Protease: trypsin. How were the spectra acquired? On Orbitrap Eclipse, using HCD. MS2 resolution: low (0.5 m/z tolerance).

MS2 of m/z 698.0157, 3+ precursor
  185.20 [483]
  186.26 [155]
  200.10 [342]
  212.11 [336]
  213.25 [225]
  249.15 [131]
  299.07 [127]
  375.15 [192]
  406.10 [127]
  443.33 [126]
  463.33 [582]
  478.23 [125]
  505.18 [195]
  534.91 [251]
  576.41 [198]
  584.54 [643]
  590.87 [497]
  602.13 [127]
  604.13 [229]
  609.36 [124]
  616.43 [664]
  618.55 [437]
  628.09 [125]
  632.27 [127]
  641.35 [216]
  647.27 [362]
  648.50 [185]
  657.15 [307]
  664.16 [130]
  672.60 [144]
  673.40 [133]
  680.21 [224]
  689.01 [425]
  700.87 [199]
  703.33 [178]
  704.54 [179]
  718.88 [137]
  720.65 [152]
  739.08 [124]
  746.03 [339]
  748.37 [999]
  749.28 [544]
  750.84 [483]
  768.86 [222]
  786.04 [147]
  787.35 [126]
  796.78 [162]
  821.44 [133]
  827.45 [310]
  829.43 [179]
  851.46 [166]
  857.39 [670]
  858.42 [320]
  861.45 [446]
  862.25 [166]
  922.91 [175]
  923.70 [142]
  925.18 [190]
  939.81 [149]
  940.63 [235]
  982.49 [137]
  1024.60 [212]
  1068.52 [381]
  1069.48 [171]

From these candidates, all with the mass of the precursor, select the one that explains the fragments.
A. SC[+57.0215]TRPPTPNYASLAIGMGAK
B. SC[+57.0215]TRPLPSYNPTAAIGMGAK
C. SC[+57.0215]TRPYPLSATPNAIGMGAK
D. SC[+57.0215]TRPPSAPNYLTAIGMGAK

D, sequence SC[+57.0215]TRPPSAPNYLTAIGMGAK. b and y ion matches: 8 for A, 10 for B, 11 for C and 20 for D.

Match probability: 0.99
Assigned peaks:
200.10: y2-H2O
406.10: y4
463.33: y5
505.18: b4
534.91: b10++
602.13: b5
616.43: b11++
618.55: y12++
647.27: y7
746.03: y15++
748.37: y8
749.28: y8 M+1
857.39: b8
858.42: b8 M+1
861.45: y9
922.91: y18++
1024.60: y10
1068.52: b10
1069.48: b10 M+1